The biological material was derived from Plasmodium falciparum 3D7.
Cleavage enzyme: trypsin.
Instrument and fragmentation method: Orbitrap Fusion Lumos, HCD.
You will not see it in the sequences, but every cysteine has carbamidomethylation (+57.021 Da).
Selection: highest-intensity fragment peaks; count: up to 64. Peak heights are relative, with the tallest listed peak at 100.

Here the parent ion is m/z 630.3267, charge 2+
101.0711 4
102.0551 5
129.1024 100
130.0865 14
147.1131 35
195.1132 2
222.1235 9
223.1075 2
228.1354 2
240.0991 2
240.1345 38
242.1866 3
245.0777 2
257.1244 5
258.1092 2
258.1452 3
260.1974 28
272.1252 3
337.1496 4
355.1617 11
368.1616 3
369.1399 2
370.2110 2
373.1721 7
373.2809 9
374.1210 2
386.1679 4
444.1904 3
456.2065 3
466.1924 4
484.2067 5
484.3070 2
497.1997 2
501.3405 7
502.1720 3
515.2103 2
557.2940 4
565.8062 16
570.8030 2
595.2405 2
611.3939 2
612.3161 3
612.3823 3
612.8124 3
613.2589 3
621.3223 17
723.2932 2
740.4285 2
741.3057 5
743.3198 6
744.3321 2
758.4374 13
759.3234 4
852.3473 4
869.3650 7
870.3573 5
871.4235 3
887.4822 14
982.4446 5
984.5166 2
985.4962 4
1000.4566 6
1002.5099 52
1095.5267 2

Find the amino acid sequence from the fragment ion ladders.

The 2+ precursor ion, m/z 630.3267, has neutral mass 1258.639 Da.

The y series is read from the C-terminus and starts from water plus a proton (19.018):
y1 147.1131: +128.0953 = K
y2 260.1974: +113.0843 = L/I
y3 373.2809: +113.0835 = L/I
y4 501.3405: +128.0596 = Q
y6 758.4374: +257.0969 = a gap (could be A + W, or C(+57.02) + P, or E + Q, in either order)
y7 887.4822: +129.0448 = E
y8 1002.5099: +115.0277 = D
Step from the final y ion to the whole peptide (MH+): 257.14 = a gap (could be A + W, or E + K, or R + T, in either order)

The b series is read from the N-terminus and starts from a proton (1.007):
b2 258.1452: +257.1379 = a gap (could be E + K, or R + T, in either order)
b3 373.1721: +115.0269 = D
b? 759.3234: +386.1513 = a stretch of undetermined residues
b? 1000.4566: +241.1332 = a gap (could be L/I + Q, in either order)
Taking water and the last b ion from MH+ leaves 241.18 = a gap (could be K + L/I, in either order)

These steps get as far as <257.1379>DE<257.0969>QLLK, leaving the gaps open. Read L as L or I.

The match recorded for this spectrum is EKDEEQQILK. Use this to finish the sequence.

EK weighs 257.138, for the gap of 257.1379.
EQ weighs 257.101, for the gap of 257.0969.
Whole peptide: calculated 1258.640 Da, measured 1258.639.

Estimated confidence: confident, 99%
Peak assignments: y1 = 147.1131, y2 = 260.1974, y3 = 373.2809, y4 = 501.3405, y6 = 758.4374, y7 = 887.4822, y8 = 1002.5099, y9²⁺ = 565.8062, b2 = 258.1452, b3 = 373.1721, b6 = 759.3234, b7²⁺ = 444.1904, b8 = 1000.4566, y1-H2O = 129.1024, y1-NH3 = 130.0865, y2-H2O = 242.1866, y6-H2O = 740.4285, y9-NH3²⁺ = 557.2940, b2-H2O = 240.1345, b3-H2O = 355.1617, b4-H2O = 484.2067, b6-H2O = 741.3057, b7-H2O = 869.3650, b8-H2O = 982.4446, b9-H2O = 1095.5267, a1 = 102.0551, prec-H2O²⁺ = 621.3223, internal-EQ-H2O = 240.0991, internal-DE = 245.0777, internal-QQ = 257.1244, internal-EQ = 258.1092, internal-QQI = 370.2110, internal-DEE = 374.1210, internal-EQQ = 386.1679, internal-EEQQ = 515.2103, imm Q = 101.0711